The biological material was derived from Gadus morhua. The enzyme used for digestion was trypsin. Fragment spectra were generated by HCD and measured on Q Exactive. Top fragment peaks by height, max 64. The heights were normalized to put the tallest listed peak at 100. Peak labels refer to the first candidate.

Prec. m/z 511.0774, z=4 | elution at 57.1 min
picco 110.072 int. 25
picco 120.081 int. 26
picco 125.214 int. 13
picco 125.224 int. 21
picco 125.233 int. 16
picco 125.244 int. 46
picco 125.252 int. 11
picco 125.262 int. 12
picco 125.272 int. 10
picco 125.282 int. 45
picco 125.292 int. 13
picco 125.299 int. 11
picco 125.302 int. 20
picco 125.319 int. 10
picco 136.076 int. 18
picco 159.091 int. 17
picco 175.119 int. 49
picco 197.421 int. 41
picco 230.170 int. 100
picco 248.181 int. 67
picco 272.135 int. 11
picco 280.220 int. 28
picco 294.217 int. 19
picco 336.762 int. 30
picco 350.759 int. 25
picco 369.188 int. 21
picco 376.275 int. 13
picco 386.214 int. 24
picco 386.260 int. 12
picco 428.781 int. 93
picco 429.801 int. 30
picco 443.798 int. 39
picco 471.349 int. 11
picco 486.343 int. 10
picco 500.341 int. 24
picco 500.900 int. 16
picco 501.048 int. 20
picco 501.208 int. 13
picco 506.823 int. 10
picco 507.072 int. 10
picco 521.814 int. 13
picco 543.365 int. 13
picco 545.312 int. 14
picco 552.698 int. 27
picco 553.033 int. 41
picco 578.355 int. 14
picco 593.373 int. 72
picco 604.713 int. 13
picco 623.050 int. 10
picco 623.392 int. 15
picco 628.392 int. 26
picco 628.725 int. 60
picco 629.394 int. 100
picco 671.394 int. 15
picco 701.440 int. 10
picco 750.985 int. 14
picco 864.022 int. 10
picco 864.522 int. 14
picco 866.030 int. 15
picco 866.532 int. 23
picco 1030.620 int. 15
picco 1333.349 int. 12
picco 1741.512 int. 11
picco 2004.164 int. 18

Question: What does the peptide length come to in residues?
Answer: Peptide length = 11 residues.

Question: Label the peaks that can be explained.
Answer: 230.17 = tag ion; 428.78 = y5²⁺; 593.37 = b6²⁺; 175.12 = y1; 553.03 = b8³⁺ iso1; 443.80 = b3²⁺; 552.70 = b8³⁺; 350.76 = b2²⁺; 386.21 = y3; 500.34 = b4²⁺; 369.19 = y3-NH3; 294.22 = b1²⁺; 159.09 = imm W; 671.39 = y9²⁺; 578.36 = y8²⁺; 521.81 = y7²⁺; 272.14 = y2-NH3; 507.07 = p-NH3⁴⁺ iso1; 506.82 = p-NH3⁴⁺

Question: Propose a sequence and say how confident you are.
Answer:
  [TMT6plex]-K[TMT6plex]LWIADLK[TMT6plex]PNR (very strong)

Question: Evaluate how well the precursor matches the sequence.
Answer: That is an error of -0.6 ppm, since the calculated m/z is 511.0777.

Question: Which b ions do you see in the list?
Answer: b1, b2, b3, b4, b6 and b8.

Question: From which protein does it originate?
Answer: Beta-2-glycoprotein 1 (LOC115540415, A0A8C4Z8Y0), residues 280 to 290.